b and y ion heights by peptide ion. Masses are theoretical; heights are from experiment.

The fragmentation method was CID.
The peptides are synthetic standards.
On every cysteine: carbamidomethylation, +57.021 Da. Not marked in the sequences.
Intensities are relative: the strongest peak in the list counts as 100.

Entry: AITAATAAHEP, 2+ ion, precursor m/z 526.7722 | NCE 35
185.1284   15 b2; 245.1132   8 y2; 262.6268   2 y5^2; 286.1761   14 b3; 313.1506   4 y6^2; 348.6692   1 y7^2; 357.2133   13 b4; 382.1721   48 y3; 384.1878   2 y8^2; 404.7192   9 b9^2;
428.2504   48 b5; 434.7116   39 y9^2; 453.2092   100 y4; 469.2405   31 b10^2; 491.2536   9 y10^2; 600.3351   47 b7; 625.2940   85 y6; 671.3723   28 b8; 696.3311   56 y7; 767.3682   24 y8;
808.4312   35 b9; 868.4159   75 y9; 937.4738   48 b10

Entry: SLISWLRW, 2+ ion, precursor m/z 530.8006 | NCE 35
201.1234   43 b2; 205.0972   27 y1; 314.2074   23 b3; 330.6844   2 y4^2; 361.1983   21 y2; 374.2005   7 y5^2; 401.2395   50 b4; 428.7556   10 b7^2; 430.7425   100 y6^2; 474.2823   85 y3;
487.2845   10 y7^2; 587.3188   24 b5; 660.3616   87 y4; 700.4028   12 b6; 747.3937   65 y5; 856.5040   58 b7; 860.4777   35 y6

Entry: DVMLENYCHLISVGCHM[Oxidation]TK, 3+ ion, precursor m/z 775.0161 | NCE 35
346.1431   12 b3; 346.6464   2 y5^2; 375.1571   2 y6^2; 395.1959   1 y3; 424.6913   3 y7^2; 459.2272   5 b4; 468.2073   7 y8^2; 532.2548   2 y4; 581.2914   4 y10^2; 588.2698   3 b5;
638.2784   3 b10^2; 649.8209   4 y11^2; 692.2855   5 y5; 694.8205   2 b11^2; 702.3127   2 b6; 729.8362   12 y12^2; 738.3365   4 b12^2; 749.3069   17 y6; 811.3678   13 y13^2; 848.3753   6 y7;
865.3760   2 b7; 868.3893   51 y14^2; 932.9106   100 y15^2; 935.4073   26 y8; 964.9262   2 b16^2; 989.4526   84 y16^2; 1038.4440   3 b17^2; 1048.4915   4 y9; 1054.9729   85 y17^2; 1088.9678   3 b18^2;
1162.4656   3 b9; 1275.5497   5 b10; 1388.6337   3 b11

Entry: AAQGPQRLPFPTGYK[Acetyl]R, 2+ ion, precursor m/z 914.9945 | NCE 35
328.1616   5 b4; 345.2245   2 y2; 425.2143   1 b5; 508.2878   2 y3; 533.7933   2 b10^2; 553.2729   2 b6; 560.8111   2 y9^2; 565.3093   7 y4; 638.8617   4 y10^2; 666.3569   4 y5;
702.8910   8 y11^2; 709.3740   29 b7; 742.8859   5 b14^2; 751.4174   12 y12^2; 763.4097   36 y6; 779.9281   12 y13^2; 822.4581   24 b8; 827.9387   3 b15^2; 843.9573   5 y14^2; 879.4759   7 y15^2;
1007.5309   100 y8; 1066.5792   48 b10; 1120.6150   42 y9; 1163.6320   2 b11; 1264.6797   7 b12; 1321.7012   6 b13; 1484.7645   13 b14; 1501.8274   6 y12; 1654.8700   22 b15

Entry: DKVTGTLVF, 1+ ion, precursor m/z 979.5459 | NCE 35
343.1976   3 b3; 444.2453   5 b4; 501.2667   4 b5; 602.3144   7 b6; 637.3555   5 y6; 715.3985   40 b7; 736.4240   3 y7; 814.4669   100 b8; 864.5189   5 y8

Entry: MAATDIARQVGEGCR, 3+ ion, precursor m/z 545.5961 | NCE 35
175.1190   4 y1; 203.0849   7 b2; 274.1220   4 b3; 375.1697   2 b4; 392.1711   4 y3; 415.7131   2 b8^2; 479.7424   7 b9^2; 481.2353   4 y8^2; 490.1966   3 b5; 516.7538   8 y9^2;
521.2137   5 y4; 529.2766   21 b10^2; 557.7873   3 b11^2; 573.2958   7 y10^2; 578.2351   25 y5; 603.2807   2 b6; 622.3086   2 b12^2; 630.8093   13 y11^2; 650.8193   1 b13^2; 674.3178   1 b7;
677.3035   2 y6; 681.3331   30 y12^2; 716.8517   100 y13^2; 752.3702   47 y14^2; 805.3621   2 y7; 958.4775   3 b9

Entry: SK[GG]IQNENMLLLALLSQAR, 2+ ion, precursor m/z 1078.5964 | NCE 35
330.1772   3 b2; 374.2146   6 y3; 443.2613   14 b3; 461.2467   37 y4; 492.8137   2 y9^2; 549.3557   1 y10^2; 571.3198   7 b4; 574.3307   43 y5; 586.7900   2 b9^2; 614.8759   3 y11^2;
643.3321   1 b10^2; 685.3628   2 b5; 687.4148   71 y6; 735.3927   1 b12^2; 758.4519   100 y7; 791.9347   2 b13^2; 793.4402   2 y14^2; 814.4053   12 b6; 848.4767   3 b14^2; 857.4694   2 y15^2;
871.5359   78 y8; 891.9927   9 b15^2; 914.0115   8 y16^2; 928.4483   8 b7; 956.0220   5 b16^2; 984.6201   55 y9; 991.5406   1 b17^2; 1059.4888   19 b8; 1097.7041   45 y10; 1172.5729   26 b9;
1228.7446   20 y11; 1285.6569   32 b10; 1342.7875   37 y12; 1398.7410   42 b11; 1469.7781   39 b12; 1471.8301   17 y13; 1582.8622   30 b13; 1585.8730   37 y14; 1695.9462   35 b14; 1713.9316   34 y15;
1782.9783   8 b15; 1827.0156   25 y16; 1911.0369   4 b16; 1982.0740   4 b17

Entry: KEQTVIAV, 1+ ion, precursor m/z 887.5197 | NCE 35
258.1448   2 b2; 386.2034   8 b3; 487.2511   2 b4; 502.3235   2 y5; 586.3195   40 b5; 630.3821   2 y6; 699.4036   82 b6; 759.4247   3 y7; 770.4407   100 b7

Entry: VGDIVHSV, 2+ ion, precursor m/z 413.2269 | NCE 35
157.0972   34 b2; 205.1183   9 y2; 272.1241   44 b3; 277.6685   1 y5^2; 311.1714   2 b6^2; 335.1819   5 y6^2; 342.1772   32 y3; 354.6874   14 b7^2; 363.6927   12 y7^2; 385.2082   39 b4;
441.2456   87 y4; 484.2766   15 b5; 554.3297   38 y5; 621.3355   13 b6; 669.3566   100 y6; 708.3675   15 b7; 726.3781   95 y7